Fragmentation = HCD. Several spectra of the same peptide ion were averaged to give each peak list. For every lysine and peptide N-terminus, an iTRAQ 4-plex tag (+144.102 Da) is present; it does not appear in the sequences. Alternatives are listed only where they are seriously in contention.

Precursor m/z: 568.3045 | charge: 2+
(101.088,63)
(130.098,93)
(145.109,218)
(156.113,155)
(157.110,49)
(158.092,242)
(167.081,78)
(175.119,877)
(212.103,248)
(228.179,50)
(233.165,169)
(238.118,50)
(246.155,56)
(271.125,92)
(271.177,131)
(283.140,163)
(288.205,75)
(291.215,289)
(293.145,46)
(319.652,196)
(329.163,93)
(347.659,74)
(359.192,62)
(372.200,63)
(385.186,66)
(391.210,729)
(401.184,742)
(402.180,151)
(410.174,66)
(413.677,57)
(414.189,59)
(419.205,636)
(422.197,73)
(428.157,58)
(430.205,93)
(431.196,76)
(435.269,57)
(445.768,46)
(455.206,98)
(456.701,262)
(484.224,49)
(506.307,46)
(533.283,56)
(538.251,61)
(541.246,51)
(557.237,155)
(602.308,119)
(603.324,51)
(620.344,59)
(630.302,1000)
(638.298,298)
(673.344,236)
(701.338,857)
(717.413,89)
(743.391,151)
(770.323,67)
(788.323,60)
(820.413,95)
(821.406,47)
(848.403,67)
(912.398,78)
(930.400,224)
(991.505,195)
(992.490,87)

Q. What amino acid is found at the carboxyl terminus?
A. R (arginine).

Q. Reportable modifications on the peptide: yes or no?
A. Yes. Modification(s): cyclisation to pyroglutamate on E1.

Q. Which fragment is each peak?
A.
630.30 b4+
175.12 y1+
701.34 b5+
391.21 a2+
419.21 b2+
212.10 int PN
158.09 y1-NH3+
673.34 a5+
145.11 tag ion
283.14 int PNA
271.18 y2-NH3+
602.31 a4+
820.41 a6+
430.21 int PNAF
717.41 y6+
288.21 y2+
848.40 b6+
620.34 y5+
435.27 y3+
603.32 y5-NH3+
157.11 y1-H2O+
821.41 a6+ isotope
506.31 y4+

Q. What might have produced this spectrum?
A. {"E(pyro)YPNAFIR": 0.99}

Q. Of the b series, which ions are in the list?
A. b2, b4, b5 and b6.

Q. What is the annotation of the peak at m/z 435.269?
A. You are looking at y3+ at m/z 435.269, which corresponds to the last 3 residues (FIR), charge 1+.

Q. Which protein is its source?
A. Ribulose bisphosphate carboxylase small subunit 1A, chloroplastic (RBCS-1A, P10795), residues 148 to 155.

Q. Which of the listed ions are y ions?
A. y1, y2, y3, y4, y5 and y6.